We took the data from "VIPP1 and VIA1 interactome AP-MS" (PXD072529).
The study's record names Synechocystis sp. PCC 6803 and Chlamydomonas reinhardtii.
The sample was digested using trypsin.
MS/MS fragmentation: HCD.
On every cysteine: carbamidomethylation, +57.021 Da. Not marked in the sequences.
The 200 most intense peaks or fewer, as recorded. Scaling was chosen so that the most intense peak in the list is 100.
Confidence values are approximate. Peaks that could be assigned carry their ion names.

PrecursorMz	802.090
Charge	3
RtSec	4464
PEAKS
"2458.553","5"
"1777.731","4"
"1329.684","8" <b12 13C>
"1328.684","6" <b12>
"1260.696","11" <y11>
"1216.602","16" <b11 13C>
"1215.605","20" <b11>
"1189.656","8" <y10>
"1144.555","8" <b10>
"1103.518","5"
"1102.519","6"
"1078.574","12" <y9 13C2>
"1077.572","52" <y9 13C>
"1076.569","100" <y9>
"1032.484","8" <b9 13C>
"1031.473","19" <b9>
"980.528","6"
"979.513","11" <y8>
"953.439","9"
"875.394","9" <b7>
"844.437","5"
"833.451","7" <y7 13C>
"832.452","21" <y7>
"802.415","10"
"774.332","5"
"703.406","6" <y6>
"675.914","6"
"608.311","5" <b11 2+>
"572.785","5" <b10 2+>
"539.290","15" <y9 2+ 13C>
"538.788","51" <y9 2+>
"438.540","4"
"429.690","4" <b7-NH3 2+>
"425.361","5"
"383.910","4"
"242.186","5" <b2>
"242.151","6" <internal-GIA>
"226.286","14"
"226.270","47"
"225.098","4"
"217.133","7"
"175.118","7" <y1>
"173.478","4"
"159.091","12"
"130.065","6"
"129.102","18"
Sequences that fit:
- LKESCEQVGIALPFEEASLKR (0.99)
Modifications: only the fixed ones; Formula: C105H174N28O34S; Theoretical neutral mass: 2403.2468 Da; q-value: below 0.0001; Species: Chlamydomonas reinhardtii